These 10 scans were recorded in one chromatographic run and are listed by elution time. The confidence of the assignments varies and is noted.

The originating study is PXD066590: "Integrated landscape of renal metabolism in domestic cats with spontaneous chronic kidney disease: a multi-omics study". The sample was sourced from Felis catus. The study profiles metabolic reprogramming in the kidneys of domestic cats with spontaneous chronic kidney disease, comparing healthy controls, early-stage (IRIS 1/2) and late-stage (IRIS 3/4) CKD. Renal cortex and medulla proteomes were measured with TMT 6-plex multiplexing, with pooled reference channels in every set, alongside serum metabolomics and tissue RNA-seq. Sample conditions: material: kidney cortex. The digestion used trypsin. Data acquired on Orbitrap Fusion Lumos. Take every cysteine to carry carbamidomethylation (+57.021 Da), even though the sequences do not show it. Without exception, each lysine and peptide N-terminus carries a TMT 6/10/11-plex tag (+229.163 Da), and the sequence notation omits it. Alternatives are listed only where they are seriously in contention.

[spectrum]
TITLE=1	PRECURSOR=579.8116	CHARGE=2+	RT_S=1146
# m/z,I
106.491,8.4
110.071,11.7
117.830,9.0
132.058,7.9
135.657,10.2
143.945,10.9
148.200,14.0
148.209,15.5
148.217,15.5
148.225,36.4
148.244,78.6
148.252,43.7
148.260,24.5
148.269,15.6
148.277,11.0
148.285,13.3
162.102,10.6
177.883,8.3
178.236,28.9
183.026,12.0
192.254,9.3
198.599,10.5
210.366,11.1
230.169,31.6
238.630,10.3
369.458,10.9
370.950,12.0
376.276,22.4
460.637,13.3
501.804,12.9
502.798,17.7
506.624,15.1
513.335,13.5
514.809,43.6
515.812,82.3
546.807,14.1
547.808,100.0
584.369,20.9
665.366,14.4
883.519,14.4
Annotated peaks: nothing assigned
First choice: unassigned

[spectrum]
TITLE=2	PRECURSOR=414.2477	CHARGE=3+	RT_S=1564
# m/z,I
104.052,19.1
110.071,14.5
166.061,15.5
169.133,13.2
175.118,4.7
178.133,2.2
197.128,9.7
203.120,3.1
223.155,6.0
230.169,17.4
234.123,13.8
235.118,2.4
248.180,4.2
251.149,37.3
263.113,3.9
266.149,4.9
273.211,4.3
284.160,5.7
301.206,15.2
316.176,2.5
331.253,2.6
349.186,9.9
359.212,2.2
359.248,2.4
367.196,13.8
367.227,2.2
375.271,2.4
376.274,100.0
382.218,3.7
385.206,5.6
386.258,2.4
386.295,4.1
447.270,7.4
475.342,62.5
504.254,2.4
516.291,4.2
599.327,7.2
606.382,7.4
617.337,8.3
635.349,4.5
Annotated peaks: nothing assigned
First choice: unassigned

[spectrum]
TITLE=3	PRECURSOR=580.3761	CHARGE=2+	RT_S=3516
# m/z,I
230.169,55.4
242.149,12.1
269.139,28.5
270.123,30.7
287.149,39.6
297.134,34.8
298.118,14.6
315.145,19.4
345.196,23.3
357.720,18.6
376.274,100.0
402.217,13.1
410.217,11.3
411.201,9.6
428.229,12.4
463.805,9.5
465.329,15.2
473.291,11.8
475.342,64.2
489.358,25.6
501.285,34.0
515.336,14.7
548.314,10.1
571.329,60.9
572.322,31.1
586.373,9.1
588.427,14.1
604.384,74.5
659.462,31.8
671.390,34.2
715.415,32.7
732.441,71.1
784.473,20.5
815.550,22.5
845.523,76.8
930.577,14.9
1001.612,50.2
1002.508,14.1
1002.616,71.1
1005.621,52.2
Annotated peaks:
  230.169 intact tag
  376.274 y1
  473.291 a3
  489.358 y2
  501.285 b3
  572.322 b4
  588.427 y3
  659.462 y4
  671.390 b5
  784.473 b6
First choice: AAEAVLK
P(correct): 0.25

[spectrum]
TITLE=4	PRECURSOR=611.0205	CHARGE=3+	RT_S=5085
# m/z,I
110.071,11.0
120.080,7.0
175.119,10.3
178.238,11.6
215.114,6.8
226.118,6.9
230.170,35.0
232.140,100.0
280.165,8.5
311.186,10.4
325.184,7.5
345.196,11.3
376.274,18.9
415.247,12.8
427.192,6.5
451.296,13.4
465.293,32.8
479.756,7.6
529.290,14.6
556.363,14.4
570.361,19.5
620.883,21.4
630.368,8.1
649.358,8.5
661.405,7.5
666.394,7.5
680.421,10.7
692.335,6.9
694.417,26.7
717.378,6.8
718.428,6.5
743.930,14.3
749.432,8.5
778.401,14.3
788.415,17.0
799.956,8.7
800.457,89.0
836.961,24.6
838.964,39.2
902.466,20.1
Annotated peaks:
  120.080 Imm-F
  175.119 y1
  215.114 y2-NH3
  230.170 intact tag
  232.140 y2
  427.192 y4-NH3
  620.883 b7^2
  694.417 b8^2
  800.457 b10^2
First choice: ELNKPISFPDGR
P(correct): 0.40

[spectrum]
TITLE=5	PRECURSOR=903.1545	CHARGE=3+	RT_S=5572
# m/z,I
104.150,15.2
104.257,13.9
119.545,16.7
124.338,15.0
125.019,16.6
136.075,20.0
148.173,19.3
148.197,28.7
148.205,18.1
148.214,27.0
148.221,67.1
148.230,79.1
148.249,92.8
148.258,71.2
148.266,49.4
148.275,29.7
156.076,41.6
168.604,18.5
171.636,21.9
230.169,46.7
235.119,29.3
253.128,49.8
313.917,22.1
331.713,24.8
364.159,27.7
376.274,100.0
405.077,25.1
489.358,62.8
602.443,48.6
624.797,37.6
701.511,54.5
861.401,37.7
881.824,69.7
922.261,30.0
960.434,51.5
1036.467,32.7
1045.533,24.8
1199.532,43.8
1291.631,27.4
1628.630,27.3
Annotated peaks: nothing assigned
First choice: unknown

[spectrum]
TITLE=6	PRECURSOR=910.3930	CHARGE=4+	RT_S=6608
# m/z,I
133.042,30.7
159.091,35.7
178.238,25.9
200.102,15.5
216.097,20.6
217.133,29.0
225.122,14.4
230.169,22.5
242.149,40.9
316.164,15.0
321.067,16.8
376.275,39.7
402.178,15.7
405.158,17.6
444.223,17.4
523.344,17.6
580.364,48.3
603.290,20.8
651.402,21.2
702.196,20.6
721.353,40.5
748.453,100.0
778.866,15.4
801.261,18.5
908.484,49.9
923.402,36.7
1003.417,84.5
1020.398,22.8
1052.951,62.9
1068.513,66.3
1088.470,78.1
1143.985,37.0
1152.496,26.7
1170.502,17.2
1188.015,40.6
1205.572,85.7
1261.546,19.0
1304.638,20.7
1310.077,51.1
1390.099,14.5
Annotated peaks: nothing assigned
First choice: not identified

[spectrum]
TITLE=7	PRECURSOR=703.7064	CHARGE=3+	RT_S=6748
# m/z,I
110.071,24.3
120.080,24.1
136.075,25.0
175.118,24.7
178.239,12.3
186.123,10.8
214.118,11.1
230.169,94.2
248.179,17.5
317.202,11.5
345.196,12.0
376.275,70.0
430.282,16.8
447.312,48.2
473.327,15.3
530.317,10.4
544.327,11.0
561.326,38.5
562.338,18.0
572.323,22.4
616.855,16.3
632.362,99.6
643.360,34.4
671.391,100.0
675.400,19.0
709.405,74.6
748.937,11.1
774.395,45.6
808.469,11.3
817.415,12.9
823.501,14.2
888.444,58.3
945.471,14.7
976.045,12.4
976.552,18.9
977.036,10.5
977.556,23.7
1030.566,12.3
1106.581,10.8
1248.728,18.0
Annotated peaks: nothing assigned
First choice: none found

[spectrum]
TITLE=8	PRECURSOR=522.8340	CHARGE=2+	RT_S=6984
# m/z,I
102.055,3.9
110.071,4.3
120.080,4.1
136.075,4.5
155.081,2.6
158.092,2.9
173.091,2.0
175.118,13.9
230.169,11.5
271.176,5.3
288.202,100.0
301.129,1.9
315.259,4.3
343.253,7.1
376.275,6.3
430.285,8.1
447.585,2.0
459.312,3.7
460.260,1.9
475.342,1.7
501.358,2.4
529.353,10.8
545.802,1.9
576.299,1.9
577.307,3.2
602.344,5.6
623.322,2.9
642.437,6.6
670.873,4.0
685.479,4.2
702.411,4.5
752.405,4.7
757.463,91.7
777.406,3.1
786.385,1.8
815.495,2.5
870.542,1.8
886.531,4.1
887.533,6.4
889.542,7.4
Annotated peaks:
  158.092 y1-NH3
  175.118 y1
  230.169 intact tag
  271.176 y2-NH3
  288.202 y2
  315.259 a1
  343.253 b1
  430.285 b2
  501.358 a3
  529.353 b3
  642.437 b4
  702.411 y6
  757.463 b5
  870.542 b6
First choice: LSVLDLR
P(correct): 0.80

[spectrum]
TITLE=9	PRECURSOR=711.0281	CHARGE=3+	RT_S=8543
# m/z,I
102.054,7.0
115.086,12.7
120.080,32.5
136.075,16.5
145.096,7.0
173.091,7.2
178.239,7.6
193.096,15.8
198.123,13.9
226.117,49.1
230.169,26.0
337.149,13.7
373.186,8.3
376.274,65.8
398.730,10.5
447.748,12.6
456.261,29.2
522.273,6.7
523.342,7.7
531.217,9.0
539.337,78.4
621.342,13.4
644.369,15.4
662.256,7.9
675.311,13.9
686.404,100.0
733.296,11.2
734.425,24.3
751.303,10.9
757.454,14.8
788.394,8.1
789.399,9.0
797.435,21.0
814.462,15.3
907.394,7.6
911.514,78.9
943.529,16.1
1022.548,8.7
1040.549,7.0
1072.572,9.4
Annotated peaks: nothing assigned
First choice: not identified

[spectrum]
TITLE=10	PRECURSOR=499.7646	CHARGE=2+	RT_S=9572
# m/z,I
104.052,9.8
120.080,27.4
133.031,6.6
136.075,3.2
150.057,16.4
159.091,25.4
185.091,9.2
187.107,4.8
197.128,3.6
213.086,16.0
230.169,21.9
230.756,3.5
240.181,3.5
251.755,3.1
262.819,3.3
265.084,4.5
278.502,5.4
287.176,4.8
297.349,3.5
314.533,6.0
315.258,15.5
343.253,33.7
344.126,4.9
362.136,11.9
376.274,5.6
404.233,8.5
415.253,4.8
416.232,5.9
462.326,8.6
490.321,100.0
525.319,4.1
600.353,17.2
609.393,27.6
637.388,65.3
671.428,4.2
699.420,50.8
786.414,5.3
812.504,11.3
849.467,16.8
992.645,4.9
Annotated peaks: nothing assigned
First choice: unidentified